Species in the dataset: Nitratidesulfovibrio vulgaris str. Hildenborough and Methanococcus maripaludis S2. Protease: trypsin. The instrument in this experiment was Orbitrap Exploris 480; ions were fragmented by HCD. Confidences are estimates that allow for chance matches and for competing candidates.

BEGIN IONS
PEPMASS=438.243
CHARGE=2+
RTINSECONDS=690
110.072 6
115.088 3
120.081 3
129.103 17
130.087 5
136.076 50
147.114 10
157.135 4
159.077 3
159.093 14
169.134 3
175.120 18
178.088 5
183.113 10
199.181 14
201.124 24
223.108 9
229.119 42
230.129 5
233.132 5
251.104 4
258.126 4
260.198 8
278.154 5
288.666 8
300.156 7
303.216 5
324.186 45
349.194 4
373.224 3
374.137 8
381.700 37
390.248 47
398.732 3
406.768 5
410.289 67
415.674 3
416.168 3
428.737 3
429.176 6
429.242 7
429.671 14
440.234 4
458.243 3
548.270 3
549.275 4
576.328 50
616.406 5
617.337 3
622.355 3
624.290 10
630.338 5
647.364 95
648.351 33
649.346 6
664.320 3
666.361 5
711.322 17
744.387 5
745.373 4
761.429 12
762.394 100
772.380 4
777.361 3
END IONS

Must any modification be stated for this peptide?
None.

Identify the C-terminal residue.
That is arginine (R).

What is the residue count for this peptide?
7 residues long.

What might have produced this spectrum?
LDAWSKR (0.99)

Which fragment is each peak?
159.093 imm. W; 175.120 y1; 201.124 a2; 229.119 b2; 230.129 internal AW-28; 258.126 internal AW; 288.666 y4(2+); 300.156 b3; 303.216 y2; 324.186 y5(2+); 373.224 y3-17; 381.700 y6(2+); 390.248 y3; 576.328 y4; 630.338 y5-17; 647.364 y5; 744.387 y6-18; 745.373 y6-17; 762.394 y6

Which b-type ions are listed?
b2 and b3.

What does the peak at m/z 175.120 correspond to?
Identity of m/z 175.120: y1 - the last residue (R), charge 1+.